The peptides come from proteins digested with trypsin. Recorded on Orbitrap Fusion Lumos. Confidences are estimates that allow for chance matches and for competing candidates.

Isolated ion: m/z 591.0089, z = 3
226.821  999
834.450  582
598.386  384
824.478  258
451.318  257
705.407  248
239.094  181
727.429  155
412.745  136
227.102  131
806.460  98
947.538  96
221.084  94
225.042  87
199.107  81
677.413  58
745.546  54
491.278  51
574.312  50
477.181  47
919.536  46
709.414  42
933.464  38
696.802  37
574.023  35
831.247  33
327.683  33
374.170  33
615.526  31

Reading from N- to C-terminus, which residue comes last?
Lysine, written K.

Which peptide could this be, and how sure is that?
1. [TMTpro]-GETLELPEFK[TMTpro] (0.99)

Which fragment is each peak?
* 834.45 = b5
* 598.39 = y2
* 824.48 = y4
* 451.32 = y1
* 705.41 = b4
* 727.43 = y3
* 412.75 = y4++
* 227.10 = PE internal
* 806.46 = a5
* 947.54 = b6
* 199.11 = PE-CO internal
* 677.41 = a4
* 491.28 = b2
* 574.31 = b3-H2O
* 919.54 = a6
* 709.41 = y3-H2O
* 374.17 = PEF internal

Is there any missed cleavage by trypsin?
No missed sites.

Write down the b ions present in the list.
b2, b4, b5 and b6.

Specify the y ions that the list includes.
y1, y2, y3 and y4.

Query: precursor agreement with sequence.
The error is -0.7 ppm relative to the theoretical m/z of 591.0093.